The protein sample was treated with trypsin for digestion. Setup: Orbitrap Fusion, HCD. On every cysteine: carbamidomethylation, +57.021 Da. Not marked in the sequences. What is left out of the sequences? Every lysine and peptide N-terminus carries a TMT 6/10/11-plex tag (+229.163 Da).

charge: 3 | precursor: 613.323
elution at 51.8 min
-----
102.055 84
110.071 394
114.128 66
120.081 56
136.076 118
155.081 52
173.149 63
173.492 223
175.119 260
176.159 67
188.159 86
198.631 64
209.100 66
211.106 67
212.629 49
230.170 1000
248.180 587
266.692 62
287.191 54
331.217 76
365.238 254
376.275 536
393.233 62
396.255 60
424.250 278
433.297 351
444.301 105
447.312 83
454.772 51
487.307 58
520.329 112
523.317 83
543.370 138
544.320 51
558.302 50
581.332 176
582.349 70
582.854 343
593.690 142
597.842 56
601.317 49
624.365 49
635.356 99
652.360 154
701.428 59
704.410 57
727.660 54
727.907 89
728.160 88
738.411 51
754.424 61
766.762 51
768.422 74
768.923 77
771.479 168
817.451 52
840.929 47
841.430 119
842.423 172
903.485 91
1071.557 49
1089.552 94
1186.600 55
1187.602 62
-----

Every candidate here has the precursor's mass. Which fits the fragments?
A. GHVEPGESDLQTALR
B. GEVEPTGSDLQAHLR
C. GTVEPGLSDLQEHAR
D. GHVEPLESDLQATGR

Answer A: GHVEPGESDLQTALR. Looking at matched b and y ions, we get 10 for A, 3 for B, 3 for C and 8 for D.

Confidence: 99%
Peak labels: 230.17 (cleaved tag) | 110.07 (imm. H) | 424.25 (b2) | 175.12 (y1) | 652.36 (b4) | 1089.55 (y10) | 903.49 (y8) | 102.06 (imm. E) | 523.32 (b3) | 1187.60 (y11 13C) | 396.26 (a2) | 701.43 (y6) | 1186.60 (y11) | 287.19 (b1) | 212.63 (b2++) | 624.37 (a4)